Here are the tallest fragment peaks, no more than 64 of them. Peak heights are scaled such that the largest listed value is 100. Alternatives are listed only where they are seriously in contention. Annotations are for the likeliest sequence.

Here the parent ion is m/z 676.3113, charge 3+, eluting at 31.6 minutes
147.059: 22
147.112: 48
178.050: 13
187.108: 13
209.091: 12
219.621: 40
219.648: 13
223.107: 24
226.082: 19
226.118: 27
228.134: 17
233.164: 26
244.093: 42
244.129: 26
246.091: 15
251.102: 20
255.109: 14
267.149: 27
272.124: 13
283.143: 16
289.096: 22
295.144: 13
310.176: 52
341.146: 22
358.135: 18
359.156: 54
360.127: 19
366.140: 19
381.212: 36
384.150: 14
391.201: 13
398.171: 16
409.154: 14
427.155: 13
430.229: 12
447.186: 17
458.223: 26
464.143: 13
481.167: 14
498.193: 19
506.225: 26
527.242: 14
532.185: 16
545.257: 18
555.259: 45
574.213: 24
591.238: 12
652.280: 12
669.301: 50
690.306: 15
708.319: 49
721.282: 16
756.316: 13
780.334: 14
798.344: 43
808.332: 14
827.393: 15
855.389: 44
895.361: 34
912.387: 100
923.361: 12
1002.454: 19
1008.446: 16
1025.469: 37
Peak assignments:
y1: 147.112
int(VS): 187.108
int(SY-28): 223.107
int(NE-18): 226.082
b2-18: 226.118
int(LN): 228.134
int(NE): 244.093
b2: 244.129
int(C[Propionamide]A): 246.091
int(SY): 251.102
int(FF-28): 267.149
int(NC[Propionamide]): 289.096
int(FF): 295.144
y2: 310.176
b3-18: 341.146
int(NEN): 358.135
b3: 359.156
y3: 381.212
int(SYF): 398.171
int(C[Propionamide]AY): 409.154
a4: 430.229
b4: 458.223
b5-18: 527.242
int(NENC[Propionamide]): 532.185
b5: 545.257
y4: 555.259
y5-17: 652.280
y5: 669.301
b6-18: 690.306
b6: 708.319
y6-18: 780.334
y6: 798.344
a7: 827.393
b7: 855.389
y7-17: 895.361
y7: 912.387
b8: 1002.454
y8-17: 1008.446
y8: 1025.469
Matches:
  DKDVSYFFLNENC[Propionamide]AYK | high
Modifications: propionamide on C13; Precursor error: -1.1 ppm; Explained intensity: 72%; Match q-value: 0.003; Species: Plasmodium falciparum; Observed mass: 2025.912 Da; Order not fixed by the main ion series: D1-K2

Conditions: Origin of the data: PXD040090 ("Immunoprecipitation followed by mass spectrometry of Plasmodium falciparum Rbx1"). Taxon: Plasmodium falciparum 3D7. Proteins were digested with trypsin. MS2 spectra: HCD, acquired on Q Exactive HF.